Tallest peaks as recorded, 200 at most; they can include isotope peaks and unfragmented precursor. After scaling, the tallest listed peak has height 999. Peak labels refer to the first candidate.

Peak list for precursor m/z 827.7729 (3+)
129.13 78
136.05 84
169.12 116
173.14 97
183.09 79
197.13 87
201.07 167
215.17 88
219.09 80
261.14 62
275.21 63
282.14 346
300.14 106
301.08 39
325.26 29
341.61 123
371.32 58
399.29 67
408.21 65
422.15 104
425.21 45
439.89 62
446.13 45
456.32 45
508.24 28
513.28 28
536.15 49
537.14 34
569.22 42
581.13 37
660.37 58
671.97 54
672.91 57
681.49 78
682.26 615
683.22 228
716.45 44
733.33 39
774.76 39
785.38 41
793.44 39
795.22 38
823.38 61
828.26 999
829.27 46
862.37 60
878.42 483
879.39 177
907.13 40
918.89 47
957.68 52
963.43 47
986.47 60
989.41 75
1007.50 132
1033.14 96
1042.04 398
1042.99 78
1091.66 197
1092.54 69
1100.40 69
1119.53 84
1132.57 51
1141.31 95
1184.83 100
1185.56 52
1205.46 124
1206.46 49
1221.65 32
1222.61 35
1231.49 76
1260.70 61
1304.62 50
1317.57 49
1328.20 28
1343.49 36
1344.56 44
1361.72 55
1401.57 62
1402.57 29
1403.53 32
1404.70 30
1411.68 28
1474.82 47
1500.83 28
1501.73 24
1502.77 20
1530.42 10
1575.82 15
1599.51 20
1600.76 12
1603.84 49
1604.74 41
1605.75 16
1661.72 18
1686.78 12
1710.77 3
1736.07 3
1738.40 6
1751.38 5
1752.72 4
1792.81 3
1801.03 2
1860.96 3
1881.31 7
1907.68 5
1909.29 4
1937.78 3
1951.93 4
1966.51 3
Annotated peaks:
- 136.05: imm(Y)
- 173.14: a2
- 183.09: b2-H2O
- 201.07: b2
- 275.21: y2
- 282.14: b3-H2O
- 300.14: b3
- 341.61: y5++
- 371.32: a4
- 399.29: b4
- 422.15: y3
- 439.89: y7++
- 456.32: b5
- 569.22: b6
- 681.49: b12++
- 682.26: y5
- 683.22: y5 isotope
- 793.44: b14-H2O++
- 878.42: y7
- 879.39: y7 isotope
- 989.41: y8-H2O
- 1007.50: y8
- 1033.14: y17-H2O++
- 1042.04: y17++
- 1091.66: y18++
- 1141.31: y19++
- 1184.83: y20++
- 1221.65: y10
- 1260.70: b11
- 1344.56: b12-NH3
- 1361.72: b12
- 1474.82: b13
- 1603.84: b14
- 1604.74: b14 isotope
Proposed peptide: ISVVGIYRNEETLEPVPYFQK, probability 99%
Molecular formula: C115H177N27O34 | Explained intensity: 53% | Bond coverage: 13 of 20 | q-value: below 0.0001

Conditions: The sample was digested using trypsin. Note that the data were acquired on Orbitrap Fusion with HCD fragmentation. Fragment tolerance: 0.5 m/z.